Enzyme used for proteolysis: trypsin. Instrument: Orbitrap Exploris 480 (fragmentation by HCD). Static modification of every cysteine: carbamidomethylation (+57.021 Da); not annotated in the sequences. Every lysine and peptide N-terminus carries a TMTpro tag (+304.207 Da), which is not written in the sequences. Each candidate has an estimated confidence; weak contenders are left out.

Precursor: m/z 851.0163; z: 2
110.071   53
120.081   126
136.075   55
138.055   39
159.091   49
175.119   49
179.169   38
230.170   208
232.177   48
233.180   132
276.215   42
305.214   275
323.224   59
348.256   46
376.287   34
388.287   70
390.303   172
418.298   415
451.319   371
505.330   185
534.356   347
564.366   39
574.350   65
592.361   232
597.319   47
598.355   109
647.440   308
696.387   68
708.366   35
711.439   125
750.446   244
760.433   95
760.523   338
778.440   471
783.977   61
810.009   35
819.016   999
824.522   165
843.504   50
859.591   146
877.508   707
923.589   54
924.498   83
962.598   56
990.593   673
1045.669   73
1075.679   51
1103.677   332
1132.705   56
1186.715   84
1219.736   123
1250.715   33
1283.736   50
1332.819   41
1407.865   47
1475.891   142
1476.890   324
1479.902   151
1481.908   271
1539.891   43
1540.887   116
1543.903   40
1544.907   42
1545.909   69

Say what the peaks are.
{"y1": 451.319, "y2": 598.355, "y3": 711.439, "y4": 824.522, "y5": 923.589, "y8": 1283.736, "b1": 418.298, "b2": 505.330, "b3": 592.361, "b4": 778.440, "b5": 877.508, "b6": 990.593, "b7": 1103.677, "b8": 1250.715, "y2-CH4SO": 534.356, "y3-CH4SO": 647.440, "y4-CH4SO": 760.523, "y5-CH4SO": 859.591, "y6-CH4SO": 1045.669, "y7-CH4SO": 1132.705, "y8-CH4SO": 1219.736, "b3-H2O": 574.350, "b4-H2O": 760.433, "b8-CH4SO": 1186.715, "a1": 390.303, "a3": 564.366, "a4": 750.446, "a6": 962.598, "a7": 1075.679, "precursor-CH4SO^2": 819.016, "immonium W": 159.091, "cleaved tag": 305.214}

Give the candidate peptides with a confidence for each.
{"LSSWVLLM(ox)K": 0.99}

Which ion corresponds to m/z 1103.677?
m/z 1103.677 = b7; the first 7 residues (LSSWVLL), charge 1+.